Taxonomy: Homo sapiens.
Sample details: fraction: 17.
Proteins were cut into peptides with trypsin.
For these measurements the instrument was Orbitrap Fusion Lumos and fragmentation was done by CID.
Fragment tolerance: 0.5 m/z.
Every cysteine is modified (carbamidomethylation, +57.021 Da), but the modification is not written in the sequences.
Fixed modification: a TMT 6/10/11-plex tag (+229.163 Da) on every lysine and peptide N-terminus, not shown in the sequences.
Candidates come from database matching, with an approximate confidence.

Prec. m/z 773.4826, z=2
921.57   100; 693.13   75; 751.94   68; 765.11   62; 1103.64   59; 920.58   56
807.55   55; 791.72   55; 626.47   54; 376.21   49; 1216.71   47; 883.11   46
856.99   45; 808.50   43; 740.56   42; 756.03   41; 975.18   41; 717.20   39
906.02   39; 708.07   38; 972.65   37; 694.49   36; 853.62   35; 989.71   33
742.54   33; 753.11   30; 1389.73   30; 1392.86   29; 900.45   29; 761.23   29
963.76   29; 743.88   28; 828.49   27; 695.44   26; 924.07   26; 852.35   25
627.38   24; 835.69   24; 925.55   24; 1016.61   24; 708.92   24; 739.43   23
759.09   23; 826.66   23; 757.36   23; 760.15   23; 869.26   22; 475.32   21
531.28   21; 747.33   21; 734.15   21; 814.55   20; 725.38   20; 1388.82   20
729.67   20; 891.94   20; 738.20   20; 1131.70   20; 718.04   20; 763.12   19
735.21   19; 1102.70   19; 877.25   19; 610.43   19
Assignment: TLSYLLPLLQR (fairly confident)
Formula: C70[13C]4H125N16[15N]O18 | Precursor mass error: +0.9 ppm | Share of listed intensity explained: 15% | Bonds covered: 5 of 10 | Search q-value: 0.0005 | Organism: Homo sapiens | Stretches of unproven order: T1-L2, P7-R11
Peak identities:
921.57   100 unassigned; 693.13   75 unassigned; 751.94   68 unassigned; 765.11   62 unassigned; 1103.64   59 unassigned; 920.58   56 b6
807.55   55 b5; 791.72   55 unassigned; 626.47   54 y5; 376.21   49 unassigned; 1216.71   47 unassigned; 883.11   46 unassigned
856.99   45 unassigned; 808.50   43 unassigned; 740.56   42 unassigned; 756.03   41 unassigned; 975.18   41 unassigned; 717.20   39 unassigned
906.02   39 unassigned; 708.07   38 unassigned; 972.65   37 unassigned; 694.49   36 b4; 853.62   35 unassigned; 989.71   33 unassigned
742.54   33 unassigned; 753.11   30 unassigned; 1389.73   30 unassigned; 1392.86   29 unassigned; 900.45   29 unassigned; 761.23   29 unassigned
963.76   29 unassigned; 743.88   28 unassigned; 828.49   27 unassigned; 695.44   26 unassigned; 924.07   26 unassigned; 852.35   25 unassigned
627.38   24 y5 M+1; 835.69   24 y7-17; 925.55   24 unassigned; 1016.61   24 unassigned; 708.92   24 unassigned; 739.43   23 y6
759.09   23 unassigned; 826.66   23 unassigned; 757.36   23 unassigned; 760.15   23 unassigned; 869.26   22 unassigned; 475.32   21 unassigned
531.28   21 b3; 747.33   21 unassigned; 734.15   21 unassigned; 814.55   20 unassigned; 725.38   20 unassigned; 1388.82   20 unassigned
729.67   20 unassigned; 891.94   20 unassigned; 738.20   20 unassigned; 1131.70   20 unassigned; 718.04   20 unassigned; 763.12   19 unassigned
735.21   19 unassigned; 1102.70   19 y9; 877.25   19 unassigned; 610.43   19 unassigned